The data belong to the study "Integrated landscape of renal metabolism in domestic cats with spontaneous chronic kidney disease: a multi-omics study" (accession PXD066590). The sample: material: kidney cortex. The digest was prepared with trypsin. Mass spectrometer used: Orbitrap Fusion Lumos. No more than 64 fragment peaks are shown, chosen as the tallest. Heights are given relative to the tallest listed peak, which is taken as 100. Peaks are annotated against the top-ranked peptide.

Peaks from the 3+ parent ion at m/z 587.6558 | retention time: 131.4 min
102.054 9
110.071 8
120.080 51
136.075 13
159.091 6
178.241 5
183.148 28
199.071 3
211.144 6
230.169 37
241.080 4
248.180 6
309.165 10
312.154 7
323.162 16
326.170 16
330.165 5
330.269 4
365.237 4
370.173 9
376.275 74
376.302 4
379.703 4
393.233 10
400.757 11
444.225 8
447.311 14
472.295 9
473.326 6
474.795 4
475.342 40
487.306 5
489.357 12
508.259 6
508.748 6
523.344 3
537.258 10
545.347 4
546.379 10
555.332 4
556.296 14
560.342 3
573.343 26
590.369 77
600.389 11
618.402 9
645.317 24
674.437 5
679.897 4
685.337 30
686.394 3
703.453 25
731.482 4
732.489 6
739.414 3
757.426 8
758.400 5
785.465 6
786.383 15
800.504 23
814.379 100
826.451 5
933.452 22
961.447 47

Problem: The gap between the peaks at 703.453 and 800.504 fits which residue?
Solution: Gap: 97.051 | Match: proline (P) | Residue mass: 97.053

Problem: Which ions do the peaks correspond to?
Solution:
m/z 102.054: immonium E
m/z 120.080: immonium F
m/z 136.075: immonium Y
m/z 183.148: internal-PI-CO
m/z 211.144: internal-PI
m/z 230.169: cleaved tag
m/z 326.170: internal-PID
m/z 365.237: a1
m/z 376.275: y1
m/z 393.233: b1
m/z 400.757: y5++
m/z 475.342: y2
m/z 556.296: b2
m/z 573.343: y3-NH3
m/z 590.369: y3
m/z 685.337: b3
m/z 703.453: y4
m/z 786.383: a4
m/z 800.504: y5
m/z 814.379: b4
m/z 933.452: a5
m/z 961.447: b5

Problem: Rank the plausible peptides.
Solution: (tmt)-YYEEFPIDVK(tmt) (0.99)

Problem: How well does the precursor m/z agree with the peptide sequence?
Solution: That is an error of +1.0 ppm, since the calculated m/z is 587.6552.

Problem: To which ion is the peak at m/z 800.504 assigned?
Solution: At m/z 800.504: y5, corresponding to the last 5 residues (PIDVK), charge 1+.

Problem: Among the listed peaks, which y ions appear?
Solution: y1, y2, y3, y4 and y5.

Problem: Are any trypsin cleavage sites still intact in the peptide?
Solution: No site was missed.